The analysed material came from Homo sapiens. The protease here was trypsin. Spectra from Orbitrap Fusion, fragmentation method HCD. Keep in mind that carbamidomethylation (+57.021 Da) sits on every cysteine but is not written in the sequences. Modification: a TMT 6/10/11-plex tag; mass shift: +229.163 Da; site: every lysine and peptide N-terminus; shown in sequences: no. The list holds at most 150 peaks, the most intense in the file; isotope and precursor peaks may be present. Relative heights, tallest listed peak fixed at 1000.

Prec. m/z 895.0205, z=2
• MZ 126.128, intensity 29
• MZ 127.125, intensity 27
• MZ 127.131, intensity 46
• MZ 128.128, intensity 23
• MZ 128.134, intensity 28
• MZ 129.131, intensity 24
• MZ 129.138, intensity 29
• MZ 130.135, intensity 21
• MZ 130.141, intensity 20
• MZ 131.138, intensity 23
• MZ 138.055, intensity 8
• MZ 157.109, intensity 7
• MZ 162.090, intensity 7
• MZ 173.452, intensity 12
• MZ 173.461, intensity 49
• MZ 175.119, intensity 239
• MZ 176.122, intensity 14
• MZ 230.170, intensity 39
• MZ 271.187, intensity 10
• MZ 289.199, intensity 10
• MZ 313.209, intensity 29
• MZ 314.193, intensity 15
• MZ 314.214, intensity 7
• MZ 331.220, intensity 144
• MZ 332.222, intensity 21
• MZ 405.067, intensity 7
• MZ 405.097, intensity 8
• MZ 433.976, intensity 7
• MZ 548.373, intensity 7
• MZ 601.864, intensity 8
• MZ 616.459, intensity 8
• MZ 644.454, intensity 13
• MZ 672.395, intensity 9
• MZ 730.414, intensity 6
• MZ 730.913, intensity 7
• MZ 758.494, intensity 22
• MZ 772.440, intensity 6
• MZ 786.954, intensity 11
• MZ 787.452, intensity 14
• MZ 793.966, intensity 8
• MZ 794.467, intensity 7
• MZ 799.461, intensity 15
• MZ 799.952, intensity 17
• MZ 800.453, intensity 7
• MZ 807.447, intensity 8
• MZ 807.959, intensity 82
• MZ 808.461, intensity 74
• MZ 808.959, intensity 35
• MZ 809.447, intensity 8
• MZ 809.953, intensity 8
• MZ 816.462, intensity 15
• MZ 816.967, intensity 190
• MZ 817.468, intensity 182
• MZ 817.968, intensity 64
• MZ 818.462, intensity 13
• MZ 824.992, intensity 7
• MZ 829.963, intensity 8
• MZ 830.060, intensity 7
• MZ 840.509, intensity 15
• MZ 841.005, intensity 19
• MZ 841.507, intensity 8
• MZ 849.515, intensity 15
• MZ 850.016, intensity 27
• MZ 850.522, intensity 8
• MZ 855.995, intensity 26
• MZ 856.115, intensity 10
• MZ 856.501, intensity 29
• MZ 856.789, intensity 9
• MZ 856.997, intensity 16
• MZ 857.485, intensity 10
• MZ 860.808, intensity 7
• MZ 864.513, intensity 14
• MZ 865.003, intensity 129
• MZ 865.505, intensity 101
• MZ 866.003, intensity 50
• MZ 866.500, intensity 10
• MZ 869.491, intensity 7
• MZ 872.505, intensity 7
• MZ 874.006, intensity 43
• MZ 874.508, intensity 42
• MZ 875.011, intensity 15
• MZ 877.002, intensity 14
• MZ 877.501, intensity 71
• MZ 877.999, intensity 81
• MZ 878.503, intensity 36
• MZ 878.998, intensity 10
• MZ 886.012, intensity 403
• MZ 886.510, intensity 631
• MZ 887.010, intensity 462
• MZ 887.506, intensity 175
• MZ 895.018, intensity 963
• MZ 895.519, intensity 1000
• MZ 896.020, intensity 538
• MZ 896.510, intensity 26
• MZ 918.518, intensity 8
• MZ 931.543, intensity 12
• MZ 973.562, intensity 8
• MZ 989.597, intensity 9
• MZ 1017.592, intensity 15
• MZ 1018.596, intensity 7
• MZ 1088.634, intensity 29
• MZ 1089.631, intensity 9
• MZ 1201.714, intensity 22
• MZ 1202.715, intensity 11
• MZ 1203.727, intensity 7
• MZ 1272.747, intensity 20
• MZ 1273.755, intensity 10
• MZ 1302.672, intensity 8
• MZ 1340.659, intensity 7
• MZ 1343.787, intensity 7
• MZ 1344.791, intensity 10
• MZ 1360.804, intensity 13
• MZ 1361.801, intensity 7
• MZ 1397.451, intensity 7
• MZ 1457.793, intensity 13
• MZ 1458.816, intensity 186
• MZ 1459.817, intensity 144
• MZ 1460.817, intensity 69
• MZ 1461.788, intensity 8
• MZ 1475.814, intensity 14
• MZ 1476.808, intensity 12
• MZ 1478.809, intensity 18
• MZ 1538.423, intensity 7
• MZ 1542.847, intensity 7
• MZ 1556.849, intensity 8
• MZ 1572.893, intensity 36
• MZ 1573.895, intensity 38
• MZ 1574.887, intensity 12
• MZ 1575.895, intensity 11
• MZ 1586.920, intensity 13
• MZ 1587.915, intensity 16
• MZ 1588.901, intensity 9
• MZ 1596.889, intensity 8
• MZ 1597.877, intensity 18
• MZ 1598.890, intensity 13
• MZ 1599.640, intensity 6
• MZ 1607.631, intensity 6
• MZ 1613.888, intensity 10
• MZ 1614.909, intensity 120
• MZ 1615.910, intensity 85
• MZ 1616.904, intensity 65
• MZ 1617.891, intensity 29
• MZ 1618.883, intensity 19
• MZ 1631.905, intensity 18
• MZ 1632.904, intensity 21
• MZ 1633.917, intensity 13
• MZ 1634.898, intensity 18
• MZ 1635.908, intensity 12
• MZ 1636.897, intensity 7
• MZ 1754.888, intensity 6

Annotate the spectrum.
895.519 parent++ isotope, 895.018 parent++, 886.510 parent-NH3++, 896.020 parent++ 2nd isotope, 887.010 parent-NH3++ isotope, 886.012 parent-H2O++, 175.119 y1+, 1458.816 b10+, 887.506 parent-NH3++ 2nd isotope, 331.220 y2+, 1459.817 b10+ isotope, 1614.909 b11+, 1615.910 b11+ isotope, 807.959 b11++, 808.461 b11++ isotope, 1460.817 b10+ 2nd isotope, 1616.904 b11+ 2nd isotope, 127.131 tag reporter, 230.170 tag ion, 808.959 b11++ 2nd isotope, 1088.634 b6+, 313.209 y2-H2O+, 129.138 tag reporter, 126.128 tag reporter, 128.134 tag reporter, 127.125 tag reporter, 129.131 tag reporter, 128.128 tag reporter, 131.138 tag reporter, 758.494 b3+, 1201.714 b7+, 130.135 tag reporter, 332.222 y2+ isotope, 130.141 tag reporter, 1272.747 b8+, 1597.877 b11-NH3+, 1587.915 a11+ isotope, 1017.592 b5+, 314.193 y2-NH3+, 176.122 y1+ isotope, 1598.890 b11-NH3+ isotope, 1586.920 a11+, 644.454 b2+, 1202.715 b7+ isotope, 1273.755 b8+ isotope, 1344.791 b9+ isotope, 1089.631 b6+ isotope, 672.395 b9++, 989.597 a5+, 918.518 b4+, 616.459 a2+, 1596.889 b11-H2O+, 1018.596 b5+ isotope, 1203.727 b7+ 2nd isotope, 1343.787 b9+, 157.109 y1-H2O+, 314.214 y2-H2O+ isotope, 772.440 y7+

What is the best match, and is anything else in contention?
{"GKNCVAIAADRR": "firm"}

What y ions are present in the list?
y1, y2 and y7.

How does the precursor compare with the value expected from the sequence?
The error is +3.9 ppm, given a calculated m/z of 895.0170.